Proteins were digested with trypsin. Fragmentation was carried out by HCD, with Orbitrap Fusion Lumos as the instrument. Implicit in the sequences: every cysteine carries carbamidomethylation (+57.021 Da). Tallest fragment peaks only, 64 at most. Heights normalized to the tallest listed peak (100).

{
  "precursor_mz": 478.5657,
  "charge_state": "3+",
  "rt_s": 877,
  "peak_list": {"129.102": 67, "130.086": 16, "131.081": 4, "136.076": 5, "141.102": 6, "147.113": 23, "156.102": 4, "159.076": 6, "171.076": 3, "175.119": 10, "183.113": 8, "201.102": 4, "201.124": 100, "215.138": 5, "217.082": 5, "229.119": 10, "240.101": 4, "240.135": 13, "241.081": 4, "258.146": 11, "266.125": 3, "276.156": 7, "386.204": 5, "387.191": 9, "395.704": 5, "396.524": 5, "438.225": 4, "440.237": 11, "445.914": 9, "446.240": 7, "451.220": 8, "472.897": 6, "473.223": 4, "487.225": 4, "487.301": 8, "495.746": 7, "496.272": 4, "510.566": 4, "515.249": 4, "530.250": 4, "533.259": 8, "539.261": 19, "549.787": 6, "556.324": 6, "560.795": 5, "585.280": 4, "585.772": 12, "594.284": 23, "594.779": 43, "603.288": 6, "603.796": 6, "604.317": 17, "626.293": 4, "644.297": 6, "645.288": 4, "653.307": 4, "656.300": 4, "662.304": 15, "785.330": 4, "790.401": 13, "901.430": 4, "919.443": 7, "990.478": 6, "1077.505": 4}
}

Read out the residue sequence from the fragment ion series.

Taking the precursor at m/z 478.5657 with its charge of 3+, we get a neutral mass of 1432.675 Da.

Starting from water plus a proton (19.018), the y series reads from the C-terminus:
y1 147.113: +128.095 = K
y2 276.156: +129.043 = E
y4 533.259: +257.103 = a gap that could be A + W, or C(+57.02) + P, or E + Q
y5 662.304: +129.045 = E
y6 790.401: +128.097 = K
y7 919.443: +129.042 = E
y8 990.478: +71.035 = A
y9 1077.505: +87.027 = S
From the final y ion to the whole peptide (MH+): 356.18 = an unread stretch

Starting from a proton (1.007), the b series reads from the N-terminus:
b2 229.119: +228.112 = a gap that could be D + L/I, or E + V, or M + P
b ion 515.249: +286.130 = an unread stretch
b ion 644.297: +129.048 = E
b ion 901.430: +257.133 = a gap that could be A + W, or E + K, or R + T

Given the precursor mass, the b ion at 229.119 and the y ion at 1077.505 break bonds that are 128.07 apart: Q

Partial sequence: [228.112 Da]QSAEKE[257.103 Da]EK.

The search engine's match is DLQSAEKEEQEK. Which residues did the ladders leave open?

DL weighs 228.111, for the gap of 228.112.
EQ weighs 257.101, for the gap of 257.103.
The peptide's calculated mass is 1432.668 Da.

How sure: confident, 99%
Peak labels:
a2: 201.124
y1-H2O: 129.102
y10-NH3++: 594.779
y1: 147.113
y10-H2O++: 594.284
y9++: 539.261
y1-NH3: 130.086
y5: 662.304
y6: 790.401
y2-H2O: 258.146
b2: 229.119
y3-NH3: 387.191
y4: 533.259
b8++: 451.220
y8++: 495.746
y7: 919.443
y2: 276.156
int SA: 159.076
precursor-NH3+++: 472.897
b6: 644.297
y8: 990.478
y10++: 603.288
y6++: 395.704
y3-H2O: 386.204
y9: 1077.505
y9-H2O++: 530.250
int SA-CO: 131.081
b5: 515.249
y8-NH3++: 487.225
b8: 901.430